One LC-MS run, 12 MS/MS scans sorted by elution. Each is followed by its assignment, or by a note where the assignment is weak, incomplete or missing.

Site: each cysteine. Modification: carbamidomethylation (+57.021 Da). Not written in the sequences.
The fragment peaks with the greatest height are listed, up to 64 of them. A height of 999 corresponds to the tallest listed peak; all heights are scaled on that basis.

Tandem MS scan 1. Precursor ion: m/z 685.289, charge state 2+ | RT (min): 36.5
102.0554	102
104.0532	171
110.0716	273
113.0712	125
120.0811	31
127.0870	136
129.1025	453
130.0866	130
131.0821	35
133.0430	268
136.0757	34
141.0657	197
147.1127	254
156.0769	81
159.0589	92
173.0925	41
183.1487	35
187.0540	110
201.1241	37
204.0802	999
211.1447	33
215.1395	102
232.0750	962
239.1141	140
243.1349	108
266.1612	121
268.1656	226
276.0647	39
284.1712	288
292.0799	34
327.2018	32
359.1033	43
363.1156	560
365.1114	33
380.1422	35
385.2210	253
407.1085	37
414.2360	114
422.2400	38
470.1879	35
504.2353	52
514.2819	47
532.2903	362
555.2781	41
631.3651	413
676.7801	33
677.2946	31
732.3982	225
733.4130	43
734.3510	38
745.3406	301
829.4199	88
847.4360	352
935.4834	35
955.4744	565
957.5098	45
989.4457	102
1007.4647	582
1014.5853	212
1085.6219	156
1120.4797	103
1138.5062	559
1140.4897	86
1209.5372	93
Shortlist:
* CAMCDTVFTHK 99%
Monoisotopic mass: 1368.5625 Da; Protein match: Zinc finger protein 687 (ZNF687, Q8N1G0); Residues: 829-839
What each peak is: a2 204.0802, b2 232.0750, y8 1007.4647, b3 363.1156, y9 1138.5062, y1-H2O 129.1025, y5 631.3651, y4 532.2903, y7 847.4360, y2 284.1712, immonium H 110.0716, a1 133.0430, y1 147.1127, y3 385.2210, y6 732.3982, immonium M 104.0532, int TH 239.1141, y1-NH3 130.0866, y2-H2O 266.1612, y9-H2O 1120.4797, y8-H2O 989.4457, y10 1209.5372, y7-H2O 829.4199, y8^2 504.2353, y4-H2O 514.2819, int CD 276.0647, int MCD 407.1085, int TV 201.1241, int MC 292.0799, precursor-NH3^2 676.7801, immonium F 120.0811

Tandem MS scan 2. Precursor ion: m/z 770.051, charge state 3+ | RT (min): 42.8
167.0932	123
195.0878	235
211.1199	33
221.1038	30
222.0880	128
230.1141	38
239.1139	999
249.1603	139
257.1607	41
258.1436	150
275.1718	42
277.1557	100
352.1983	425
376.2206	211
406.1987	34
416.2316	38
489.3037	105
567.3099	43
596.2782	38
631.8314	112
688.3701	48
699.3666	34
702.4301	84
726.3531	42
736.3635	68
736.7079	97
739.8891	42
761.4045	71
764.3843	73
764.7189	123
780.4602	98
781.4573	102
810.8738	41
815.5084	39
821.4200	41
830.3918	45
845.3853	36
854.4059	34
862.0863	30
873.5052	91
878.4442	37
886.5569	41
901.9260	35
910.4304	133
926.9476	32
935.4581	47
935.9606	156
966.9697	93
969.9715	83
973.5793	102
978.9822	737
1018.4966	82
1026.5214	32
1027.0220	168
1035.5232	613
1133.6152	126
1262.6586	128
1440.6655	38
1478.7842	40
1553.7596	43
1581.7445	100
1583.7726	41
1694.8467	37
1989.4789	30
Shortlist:
* THISNNYGNNFRNSSLLTQK 90%
Monoisotopic mass: 2307.1356 Da; Protein match: Zinc finger protein 813 (ZNF813, Q6ZN06); Residues: 186-205
What each peak is: b2 239.1139, y17^2 978.9822, y18^2 1035.5232, b3 352.1983, y3 376.2206, y2-NH3 258.1436, b16^2 910.4304, precursor-NH3^3 M+1 764.7189, y4 489.3037, b17^2 966.9697, y17-H2O^2 969.9715, precursor-NH3^3 764.3843, y16^2 935.4581, y13^2 739.8891, y2 275.1718, y2-H2O 257.1607, y14^2 821.4200, y13 1478.7842, int TQ 230.1141, y15^2 878.4442, a2 211.1199, y18-H2O^2 1026.5214, y16-NH3^2 926.9476, b2-H2O 221.1038

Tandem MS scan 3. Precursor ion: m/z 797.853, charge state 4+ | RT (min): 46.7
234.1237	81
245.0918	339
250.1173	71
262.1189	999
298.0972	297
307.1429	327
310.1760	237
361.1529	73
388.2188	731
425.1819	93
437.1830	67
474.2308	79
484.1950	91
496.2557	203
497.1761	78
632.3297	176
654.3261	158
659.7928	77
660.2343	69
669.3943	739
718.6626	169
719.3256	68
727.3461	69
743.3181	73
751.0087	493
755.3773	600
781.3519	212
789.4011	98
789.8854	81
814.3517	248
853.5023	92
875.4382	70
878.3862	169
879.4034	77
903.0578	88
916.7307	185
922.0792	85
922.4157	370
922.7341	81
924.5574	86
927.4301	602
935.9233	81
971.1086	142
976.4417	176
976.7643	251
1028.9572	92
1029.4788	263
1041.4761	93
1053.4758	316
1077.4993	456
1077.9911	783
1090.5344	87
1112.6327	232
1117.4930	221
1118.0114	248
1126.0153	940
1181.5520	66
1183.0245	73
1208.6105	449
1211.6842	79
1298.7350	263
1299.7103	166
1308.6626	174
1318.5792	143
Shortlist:
* FNYGGGNNNPPWGSDRHHQYEQHWYK 99%
Monoisotopic mass: 3187.3822 Da; Protein match: Chromodomain-helicase-DNA-binding protein 2 (CHD2, O14647); Residues: 1646-1671
What each peak is: b2 262.1189, y17^2 1126.0153, y17^3 751.0087, y16^2 1077.4993, b2-NH3 245.0918, y7 1053.4758, y2 310.1760, y17-NH3^2 1117.4930, y3 496.2557, y24^3 976.4417, y16^3 718.6626, b12 1318.5792, b3 425.1819, y15^2 1028.9572, y22^3 903.0578, y23^3 922.0792, a2 234.1237, y14^2 935.9233, y9^2 659.7928, y18^2 1183.0245, y10-H2O^2 719.3256, y8 1181.5520

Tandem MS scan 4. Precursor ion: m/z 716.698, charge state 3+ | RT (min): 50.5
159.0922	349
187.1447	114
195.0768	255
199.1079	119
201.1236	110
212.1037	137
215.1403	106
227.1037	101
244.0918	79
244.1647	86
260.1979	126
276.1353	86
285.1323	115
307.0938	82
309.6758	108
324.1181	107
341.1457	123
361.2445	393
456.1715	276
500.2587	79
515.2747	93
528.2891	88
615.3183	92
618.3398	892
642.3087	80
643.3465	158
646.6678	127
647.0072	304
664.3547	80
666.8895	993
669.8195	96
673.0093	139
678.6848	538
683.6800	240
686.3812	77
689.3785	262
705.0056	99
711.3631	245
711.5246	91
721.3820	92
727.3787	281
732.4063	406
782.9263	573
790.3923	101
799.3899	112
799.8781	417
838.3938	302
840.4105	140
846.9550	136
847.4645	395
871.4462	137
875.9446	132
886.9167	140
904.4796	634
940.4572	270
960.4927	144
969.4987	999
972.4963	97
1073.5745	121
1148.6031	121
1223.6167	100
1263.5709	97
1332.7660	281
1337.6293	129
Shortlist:
* NPEDQTMPQNRTIYVTLK 90%
Monoisotopic mass: 2147.0681 Da; Protein match: Serine protease FAM111A (FAM111A, Q96PZ2); Residues: 66-83
What each peak is: y11^2 666.8895, y15^2 904.4796, y13^2 782.9263, y17^3 678.6848, y12^2 732.4063, y3 361.2445, y11 1332.7660, b4 456.1715, b2-NH3 195.0768, y16-NH3^2 960.4927, b2 212.1037, y14^2 846.9550, y2 260.1979, b3 341.1457, b3-NH3 324.1181, int QNRT 500.2587

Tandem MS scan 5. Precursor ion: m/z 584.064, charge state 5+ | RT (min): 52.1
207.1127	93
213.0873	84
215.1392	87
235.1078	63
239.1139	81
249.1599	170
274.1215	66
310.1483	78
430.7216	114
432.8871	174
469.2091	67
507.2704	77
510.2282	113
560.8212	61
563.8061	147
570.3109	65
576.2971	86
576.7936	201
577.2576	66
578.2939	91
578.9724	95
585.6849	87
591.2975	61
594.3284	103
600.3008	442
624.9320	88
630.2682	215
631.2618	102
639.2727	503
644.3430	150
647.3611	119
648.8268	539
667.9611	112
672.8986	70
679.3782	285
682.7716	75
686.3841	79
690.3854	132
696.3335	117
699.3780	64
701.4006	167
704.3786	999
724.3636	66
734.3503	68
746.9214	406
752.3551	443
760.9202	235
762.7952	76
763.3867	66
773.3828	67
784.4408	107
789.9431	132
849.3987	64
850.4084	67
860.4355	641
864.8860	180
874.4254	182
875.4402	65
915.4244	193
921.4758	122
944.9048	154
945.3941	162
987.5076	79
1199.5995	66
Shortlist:
* THAAEELYLCSECGRCFTHSAAFAK 90%
Monoisotopic mass: 2915.2789 Da; Protein match: Zinc finger protein 202 (ZNF202, O95125); Residues: 558-582
What each peak is: b6 639.2727, b7 752.3551, y16^3 630.2682, b8 915.4244, y15^2 864.8860, y16^2 944.9048, b5 510.2282, y17^3 667.9611, y6 594.3284, b2 239.1139, b3 310.1483, b7-H2O 734.3503, a7 724.3636

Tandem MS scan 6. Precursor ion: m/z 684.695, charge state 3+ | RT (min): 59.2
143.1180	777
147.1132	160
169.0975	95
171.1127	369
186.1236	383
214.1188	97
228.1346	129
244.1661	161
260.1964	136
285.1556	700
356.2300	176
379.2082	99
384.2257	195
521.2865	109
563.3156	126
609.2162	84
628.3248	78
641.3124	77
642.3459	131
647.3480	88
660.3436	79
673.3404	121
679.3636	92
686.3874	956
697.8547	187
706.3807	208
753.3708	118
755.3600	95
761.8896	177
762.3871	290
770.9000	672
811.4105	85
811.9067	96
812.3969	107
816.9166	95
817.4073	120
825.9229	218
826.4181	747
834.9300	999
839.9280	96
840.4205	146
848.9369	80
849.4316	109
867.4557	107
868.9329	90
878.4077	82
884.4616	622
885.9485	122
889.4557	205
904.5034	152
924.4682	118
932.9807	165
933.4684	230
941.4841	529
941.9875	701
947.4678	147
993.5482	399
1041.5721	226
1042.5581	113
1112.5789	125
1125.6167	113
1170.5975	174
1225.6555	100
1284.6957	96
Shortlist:
* GLNVQEQLEHTRNCLLK 99%
Monoisotopic mass: 2051.0582 Da; Protein match: Chromodomain-helicase-DNA-binding protein 2 (CHD2, O14647); Residues: 1492-1508
What each peak is: y13^2 834.9300, a2 143.1180, y13-NH3^2 826.4181, y15^2 M+1 941.9875, b3 285.1556, y12^2 770.9000, y14^2 884.4616, y15^2 941.4841, int NV-CO 186.1236, b2 171.1127, y12-NH3^2 762.3871, y8 1041.5721, y13-H2O^2 825.9229, y11^2 706.3807, b4 384.2257, y11-NH3^2 697.8547, y12-H2O^2 761.8896, a4 356.2300, y9 1170.5975, y15-NH3^2 932.9807, y1 147.1132, y7 904.5034, y2 260.1964, y10^2 642.3459, int LN 228.1346, y8^2 521.2865, int NV 214.1188, y5 647.3480

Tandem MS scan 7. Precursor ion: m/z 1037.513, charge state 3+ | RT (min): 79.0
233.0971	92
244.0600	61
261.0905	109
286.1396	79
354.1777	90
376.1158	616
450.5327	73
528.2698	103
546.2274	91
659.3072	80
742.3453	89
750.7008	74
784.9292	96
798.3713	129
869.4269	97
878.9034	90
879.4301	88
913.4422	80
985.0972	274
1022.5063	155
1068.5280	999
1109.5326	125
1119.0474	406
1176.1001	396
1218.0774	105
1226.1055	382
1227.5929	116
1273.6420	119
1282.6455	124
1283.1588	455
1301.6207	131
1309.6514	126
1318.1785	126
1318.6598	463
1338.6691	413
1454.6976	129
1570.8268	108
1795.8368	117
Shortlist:
* MEDVALTLTPGWTQLDSSQVNLYRDEK with an M+1 precursor 90%
Monoisotopic mass: 3108.5074 Da; Protein match: Zinc finger protein with KRAB and SCAN domains 4 (ZKSCAN4, Q969J2); Residues: 223-249
What each peak is: y18^2 1068.5280, b3 376.1158, y11 1338.6691, y19^2 1119.0474, y21^2 1226.1055, y23^2 1318.1785, y23-NH3^2 1309.6514, y22^2 1282.6455, y22-H2O^2 1273.6420, b2 261.0905, a2 233.0971, b5 546.2274, b7-H2O 742.3453, b6 659.3072, int DVA 286.1396

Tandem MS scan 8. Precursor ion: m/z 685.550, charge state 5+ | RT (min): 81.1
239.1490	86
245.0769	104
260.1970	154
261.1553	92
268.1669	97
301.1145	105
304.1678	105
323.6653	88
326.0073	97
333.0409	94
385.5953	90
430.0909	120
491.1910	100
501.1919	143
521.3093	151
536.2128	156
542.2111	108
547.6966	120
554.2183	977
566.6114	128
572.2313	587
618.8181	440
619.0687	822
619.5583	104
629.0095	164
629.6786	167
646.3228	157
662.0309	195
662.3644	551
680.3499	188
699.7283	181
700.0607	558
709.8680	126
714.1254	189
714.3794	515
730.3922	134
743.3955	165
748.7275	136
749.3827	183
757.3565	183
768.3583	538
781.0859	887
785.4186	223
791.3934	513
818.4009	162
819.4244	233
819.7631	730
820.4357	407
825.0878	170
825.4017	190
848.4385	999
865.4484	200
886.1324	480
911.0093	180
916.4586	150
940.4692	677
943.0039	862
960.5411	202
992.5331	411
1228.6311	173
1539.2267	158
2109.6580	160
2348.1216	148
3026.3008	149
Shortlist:
* EAGENAPVLSDDELVSM[+15.9949]SVRELNQHLRGLTK 90%
Monoisotopic mass: 3422.7100 Da; Protein match: Transcription factor MafK (MAFK, O60675); Residues: 16-46
What each peak is: y22^3 848.4385, b6-H2O 554.2183, y20^3 781.0859, y16^2 943.0039, b6 572.2313, b8 768.3583, y23^3 886.1324, y17^2 992.5331, y21^3 819.4244, y17-CH4SO^2 960.5411, y17^3 662.0309, y18^3 699.7283, y16-CH4SO^2 911.0093, y21^2 1228.6311, y16^3 629.0095, b5 501.1919, int GEN 301.1145, int APV 268.1669

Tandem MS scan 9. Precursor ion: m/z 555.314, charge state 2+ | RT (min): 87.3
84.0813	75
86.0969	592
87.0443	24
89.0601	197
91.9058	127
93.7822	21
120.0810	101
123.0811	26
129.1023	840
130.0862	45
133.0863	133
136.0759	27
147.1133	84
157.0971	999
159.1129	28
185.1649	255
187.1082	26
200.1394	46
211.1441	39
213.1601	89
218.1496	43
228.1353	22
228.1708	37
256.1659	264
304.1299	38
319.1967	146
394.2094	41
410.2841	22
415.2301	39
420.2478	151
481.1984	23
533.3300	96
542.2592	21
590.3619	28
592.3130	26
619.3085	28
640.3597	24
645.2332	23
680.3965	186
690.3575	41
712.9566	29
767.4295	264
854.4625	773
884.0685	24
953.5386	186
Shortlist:
* [+43.0058]-LVSSFLTTAK 99%
Monoisotopic mass: 1108.6128 Da; Protein match: KAT8 regulatory NSL complex subunit 1 (KANSL1, Q7Z3B3); Residues: 726-735
What each peak is: b1 157.0971, a1 129.1023, y8 854.4625, immonium L/I 86.0969, b2 256.1659, y7 767.4295, y6 680.3965, y9 953.5386, y4 420.2478, y3 319.1967, immonium F 120.0810, y5 533.3300, y1 147.1133, immonium K-NH3 84.0813, y2-H2O 200.1394, y1-NH3 130.0862, y2 218.1496, a2 228.1708, int VS-CO 159.1129, int VS 187.1082

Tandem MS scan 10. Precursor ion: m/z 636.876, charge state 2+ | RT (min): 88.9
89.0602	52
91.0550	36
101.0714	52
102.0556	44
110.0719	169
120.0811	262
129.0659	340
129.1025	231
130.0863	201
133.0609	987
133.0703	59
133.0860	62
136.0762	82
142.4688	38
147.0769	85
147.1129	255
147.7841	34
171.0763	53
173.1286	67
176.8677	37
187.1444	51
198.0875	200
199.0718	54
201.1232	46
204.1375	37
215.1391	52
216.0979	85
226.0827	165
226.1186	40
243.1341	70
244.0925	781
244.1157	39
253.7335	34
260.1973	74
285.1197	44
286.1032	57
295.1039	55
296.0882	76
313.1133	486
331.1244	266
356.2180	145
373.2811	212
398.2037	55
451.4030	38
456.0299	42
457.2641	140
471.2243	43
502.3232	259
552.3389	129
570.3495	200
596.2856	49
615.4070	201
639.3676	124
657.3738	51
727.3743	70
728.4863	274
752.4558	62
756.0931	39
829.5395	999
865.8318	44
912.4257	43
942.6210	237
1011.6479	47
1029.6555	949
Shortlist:
* N[+0.9840]QSLTLIELLK 80%
* NQ[+0.9840]SLTLIELLK 20%
The fragments leave the site open.
Protein match: Zinc finger protein 644 (ZNF644, Q9H582); Residues: 1166-1176
What each peak is, taking the likeliest candidate: y7 829.5395, y9 1029.6555, b2 244.0925, b3-H2O 313.1133, y6 728.4863, b3 331.1244, y4 502.3232, y1 147.1129, y8 942.6210, y1-H2O 129.1025, y3 373.2811, y1-NH3 130.0863, y5 615.4070, y10-H2O^2 570.3495, b2-H2O 226.0827, int LIE 356.2180, int TLIE 457.2641, a2 216.0979, y2 260.1973, int IE 243.1341, int SL-CO 173.1286, int LT 215.1391, immonium Q 101.0714, int LT-CO 187.1444, y9-H2O 1011.6479, int SL 201.1232, immonium E 102.0556

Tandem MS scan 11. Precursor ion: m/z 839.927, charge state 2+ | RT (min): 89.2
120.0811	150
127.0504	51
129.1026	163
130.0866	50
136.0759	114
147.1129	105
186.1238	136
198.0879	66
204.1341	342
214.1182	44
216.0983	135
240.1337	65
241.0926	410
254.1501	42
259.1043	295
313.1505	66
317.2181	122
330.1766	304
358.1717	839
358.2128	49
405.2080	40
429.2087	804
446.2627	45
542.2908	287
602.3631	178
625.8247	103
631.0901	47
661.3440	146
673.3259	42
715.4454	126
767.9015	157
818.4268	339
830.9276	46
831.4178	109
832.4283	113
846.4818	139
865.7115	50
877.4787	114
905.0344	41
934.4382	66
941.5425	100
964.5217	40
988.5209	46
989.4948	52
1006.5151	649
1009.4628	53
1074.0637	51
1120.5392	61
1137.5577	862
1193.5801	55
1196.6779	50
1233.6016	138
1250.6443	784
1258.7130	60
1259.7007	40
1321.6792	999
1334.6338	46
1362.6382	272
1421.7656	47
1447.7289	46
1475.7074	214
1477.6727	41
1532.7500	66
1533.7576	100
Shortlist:
* [+43.0058]-TNVALMCMLREIGK 99%
Monoisotopic mass: 1677.8365 Da; Protein match: U5 small nuclear ribonucleoprotein 200 kDa helicase (SNRNP200, O75643); Residues: 510-523
What each peak is: y11 1321.6792, y9 1137.5577, b3 358.1717, b4 429.2087, y10 1250.6443, y8 1006.5151, b2-H2O 241.0926, y2 204.1341, a3 330.1766, b2 259.1043, b5 542.2908, b11 1362.6382, b12 1475.7074, y5 602.3631, y1-H2O 129.1026, y13^2 767.9015, y11^2 661.3440, y7 846.4818, b10 1233.6016, y2-H2O 186.1238, y6 715.4454, y3 317.2181, precursor-NH3^2 831.4178, y1 147.1129, y10^2 625.8247, b13 M+1 1533.7576, b13 1532.7500, y9-NH3 1120.5392, y8-NH3 989.4948, y1-NH3 130.0866, a11 1334.6338, precursor-H2O^2 830.9276, a12 1447.7289, y4 446.2627, int NV 214.1182, b6 673.3259

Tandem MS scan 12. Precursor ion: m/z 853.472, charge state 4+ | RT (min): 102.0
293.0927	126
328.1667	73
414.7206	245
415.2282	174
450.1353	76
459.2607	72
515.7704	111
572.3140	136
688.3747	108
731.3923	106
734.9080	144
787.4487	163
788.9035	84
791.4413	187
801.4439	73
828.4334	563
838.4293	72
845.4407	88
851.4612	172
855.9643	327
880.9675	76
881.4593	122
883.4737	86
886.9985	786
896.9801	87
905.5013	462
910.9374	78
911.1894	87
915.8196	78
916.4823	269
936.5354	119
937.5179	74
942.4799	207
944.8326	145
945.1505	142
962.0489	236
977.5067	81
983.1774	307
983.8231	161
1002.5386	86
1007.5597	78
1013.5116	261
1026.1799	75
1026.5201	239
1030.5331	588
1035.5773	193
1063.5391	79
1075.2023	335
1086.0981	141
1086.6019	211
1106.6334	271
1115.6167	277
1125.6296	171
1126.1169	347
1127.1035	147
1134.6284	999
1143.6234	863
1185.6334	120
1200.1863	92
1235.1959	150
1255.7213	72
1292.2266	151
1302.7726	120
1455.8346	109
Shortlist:
* FLERAAVENLPTFLVELSRVLANPGNSQVAR 99%
Monoisotopic mass: 3409.8470 Da; Protein match: Importin subunit beta-1 (KPNB1, Q14974); Residues: 24-54
What each peak is: y21^2 1134.6284, b10 1143.6234, b9 1030.5331, y8 828.4334, y17^2 905.5013, y21-NH3^2 1126.1169, y16^2 855.9643, a10 1115.6167, b8 916.4823, y10 1013.5116, y8^2 414.7206, y18^2 962.0489, y20^2 M+1 1086.6019, y9 942.4799, y19^2 1035.5773, y15^2 791.4413, y21-H2O^2 1125.6296, b7 787.4487, b23^2 1292.2266, b22^2 1235.1959, y14^2 734.9080, y20^2 1086.0981, b10^2 572.3140, b9^2 515.7704, b6 688.3747, y7 731.3923, y17-NH3^2 896.9801, a9 1002.5386, b14^2 801.4439, int LPTF 459.2607

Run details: Species of origin: Homo sapiens. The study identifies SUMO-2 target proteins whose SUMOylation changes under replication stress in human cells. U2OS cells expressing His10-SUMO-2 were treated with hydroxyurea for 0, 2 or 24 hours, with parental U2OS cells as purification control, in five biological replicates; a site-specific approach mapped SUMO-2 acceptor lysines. The sample: strain: U2OS; treatment: untreated; time: 0 h; extract: His10-SUMO-2 conjugate purification (denaturing). Peptides were produced with trypsin as the protease. Spectra were acquired by HCD fragmentation.